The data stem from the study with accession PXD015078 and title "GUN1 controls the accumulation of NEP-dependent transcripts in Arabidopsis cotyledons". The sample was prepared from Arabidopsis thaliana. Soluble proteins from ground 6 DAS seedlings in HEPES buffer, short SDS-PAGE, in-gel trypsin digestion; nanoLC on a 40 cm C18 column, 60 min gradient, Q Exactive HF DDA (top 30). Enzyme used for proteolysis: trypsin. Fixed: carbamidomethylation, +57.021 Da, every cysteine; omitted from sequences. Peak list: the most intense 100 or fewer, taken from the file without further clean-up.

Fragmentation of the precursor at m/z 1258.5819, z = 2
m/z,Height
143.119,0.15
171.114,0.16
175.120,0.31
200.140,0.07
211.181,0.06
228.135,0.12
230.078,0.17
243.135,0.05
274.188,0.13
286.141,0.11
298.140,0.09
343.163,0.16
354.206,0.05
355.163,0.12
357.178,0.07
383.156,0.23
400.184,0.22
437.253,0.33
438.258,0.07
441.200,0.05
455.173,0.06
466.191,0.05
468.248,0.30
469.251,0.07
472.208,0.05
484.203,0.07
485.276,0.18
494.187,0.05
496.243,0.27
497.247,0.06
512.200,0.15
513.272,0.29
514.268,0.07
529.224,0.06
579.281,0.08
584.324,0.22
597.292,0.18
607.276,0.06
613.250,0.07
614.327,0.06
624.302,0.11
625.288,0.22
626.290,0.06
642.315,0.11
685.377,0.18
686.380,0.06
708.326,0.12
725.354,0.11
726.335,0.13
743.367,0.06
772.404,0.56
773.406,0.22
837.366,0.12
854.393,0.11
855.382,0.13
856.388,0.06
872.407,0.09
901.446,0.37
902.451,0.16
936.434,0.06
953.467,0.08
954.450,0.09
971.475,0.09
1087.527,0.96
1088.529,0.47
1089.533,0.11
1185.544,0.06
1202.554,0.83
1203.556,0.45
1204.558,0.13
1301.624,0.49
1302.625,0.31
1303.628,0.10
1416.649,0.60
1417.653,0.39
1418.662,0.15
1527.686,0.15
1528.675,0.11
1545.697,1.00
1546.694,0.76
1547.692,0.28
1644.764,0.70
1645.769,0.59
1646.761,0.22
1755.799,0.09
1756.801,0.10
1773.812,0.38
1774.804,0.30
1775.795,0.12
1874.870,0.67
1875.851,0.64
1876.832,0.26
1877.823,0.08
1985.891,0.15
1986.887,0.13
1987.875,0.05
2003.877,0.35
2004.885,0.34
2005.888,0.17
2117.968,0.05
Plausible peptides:
* GLDNLETEVEDVDWESTFYVR 0.99
Share of listed intensity explained: 81%
Precursor neutral mass: 2515.149 Da
Order not fixed by the main ion series: G1-L2
Marked peaks: 143.119 is a2; 171.114 is b2; 175.120 is y1; 200.140 is internal NL-CO; 228.135 is internal NL; 230.078 is internal DN; 243.135 is internal LE; 274.188 is y2; 286.141 is b3; 343.163 is internal LDN; 357.178 is internal NLE; 383.156 is b4-NH3; 400.184 is b4; 437.253 is y3; 438.258 is y3 isotope; 472.208 is internal DNLE; 485.276 is a5; 496.243 is b5-NH3; 497.247 is b5-NH3 isotope; 513.272 is b5; 584.324 is y4; 624.302 is b6-H2O; 625.288 is b6-NH3; 626.290 is b6-NH3 isotope; 642.315 is b6; 685.377 is y5; 686.380 is y5 isotope; 725.354 is b7-H2O; 726.335 is b7-NH3; 743.367 is b7; 772.404 is y6; 773.406 is y6 isotope; 854.393 is b8-H2O; 855.382 is b8-NH3; 856.388 is b8-NH3 isotope; 872.407 is b8; 901.446 is y7; 902.451 is y7 isotope; 953.467 is b9-H2O; 954.450 is b9-NH3; 971.475 is b9; 1087.527 is y8; 1088.529 is y8 isotope; 1089.533 is y8 2nd isotope; 1202.554 is y9; 1203.556 is y9 isotope; 1204.558 is y9 2nd isotope; 1301.624 is y10; 1302.625 is y10 isotope; 1303.628 is y10 2nd isotope; 1416.649 is y11; 1417.653 is y11 isotope; 1418.662 is y11 2nd isotope; 1527.686 is y12-H2O; 1545.697 is y12; 1546.694 is y12 isotope; 1547.692 is y12 2nd isotope; 1644.764 is y13; 1645.769 is y13 isotope; 1646.761 is y13 2nd isotope; 1755.799 is y14-H2O; 1756.801 is y14-H2O isotope; 1773.812 is y14; 1774.804 is y14 isotope; 1775.795 is y14 2nd isotope; 1874.870 is y15; 1985.891 is y16-H2O; 1986.887 is y16-H2O isotope; 1987.875 is y16-H2O 2nd isotope